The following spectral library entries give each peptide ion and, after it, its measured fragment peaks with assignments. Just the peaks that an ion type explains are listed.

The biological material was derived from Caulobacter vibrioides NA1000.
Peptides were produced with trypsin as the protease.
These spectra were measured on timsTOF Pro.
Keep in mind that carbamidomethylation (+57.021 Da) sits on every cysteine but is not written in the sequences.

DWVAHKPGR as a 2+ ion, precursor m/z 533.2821
(274.117 11) [a2] (297.675 32) [y5++]
(302.115 16) [b2] (329.194 20) [y3]
(401.182 14) [b3] (457.285 19) [y4]
(524.270 11) [precursor-H2O++] (524.770 18) [precursor-NH3++]
(594.351 35) [y5] (609.282 8) [b5]
(665.382 100) [y6] (764.457 59) [y7]
Confidence in the match: 0.99

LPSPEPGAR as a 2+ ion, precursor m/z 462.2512
(211.145 4) [b2] (229.129 9) [y2-NH3]
(282.145 6) [internal PSP] (298.173 7) [b3]
(313.667 32) [y6++] (383.207 20) [y4-NH3]
(400.230 58) [y4] (405.708 6) [y8++]
(511.262 4) [y5-H2O] (529.271 22) [y5]
(626.326 100) [y6] (695.352 3) [y7-H2O]
(713.359 74) [y7] (810.416 15) [y8]
Confidence in the match: 0.99

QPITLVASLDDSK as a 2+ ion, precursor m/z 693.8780
(208.106 4) [b2-H2O] (234.144 8) [y2]
(322.178 9) [b3-NH3] (339.203 15) [b3]
(349.170 20) [y3] (423.224 66) [b4-NH3]
(431.180 5) [internal SLDD] (464.197 14) [y4]
(474.255 3) [y9++] (535.327 18) [b5-H2O]
(536.309 29) [b5-NH3] (553.337 4) [b5]
(577.280 21) [y5] (581.326 4) [y11++]
(595.384 4) [internal PITLVA] (652.402 4) [b6]
(664.314 57) [y6] (706.411 4) [b7-NH3]
(717.340 9) [y7-H2O] (735.352 100) [y7]
(792.461 11) [b8-H2O] (810.477 4) [b8]
(834.420 98) [y8] (905.546 6) [b9-H2O]
(947.500 34) [y9] (1020.575 11) [b10-H2O]
(1048.551 27) [y10] (1135.595 11) [b11-H2O]
(1161.633 16) [y11]
Confidence in the match: 0.99

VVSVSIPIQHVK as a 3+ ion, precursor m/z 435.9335
(268.165 10) [b3-H2O] (286.176 10) [b3]
(339.205 17) [internal PIQ] (361.224 4) [y6++]
(367.234 6) [b4-H2O] (383.242 35) [y3]
(461.282 5) [y8++] (472.281 8) [b5]
(478.279 3) [internal IQHV] (493.289 11) [y4-H2O]
(494.274 16) [y4-NH3] (511.297 33) [y4]
(575.330 32) [internal PIQHV] (624.381 19) [y5]
(721.439 100) [y6] (834.513 14) [y7]
(921.548 14) [y8] (1107.658 3) [y10]
Confidence in the match: 0.99

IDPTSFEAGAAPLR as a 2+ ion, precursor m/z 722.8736
(385.259 8) [y3] (500.768 5) [y10-H2O++]
(514.245 3) [b5] (527.335 4) [y5]
(584.352 23) [y6] (599.813 11) [y12-H2O++]
(643.308 9) [b6-H2O] (655.384 12) [y7]
(713.868 5) [precursor-H2O++] (766.423 6) [y8-H2O]
(784.428 7) [y8] (790.365 5) [b7]
(931.504 13) [y9] (1018.543 3) [y10]
(1119.575 3) [y11] (1216.636 100) [y12]
Confidence in the match: 0.99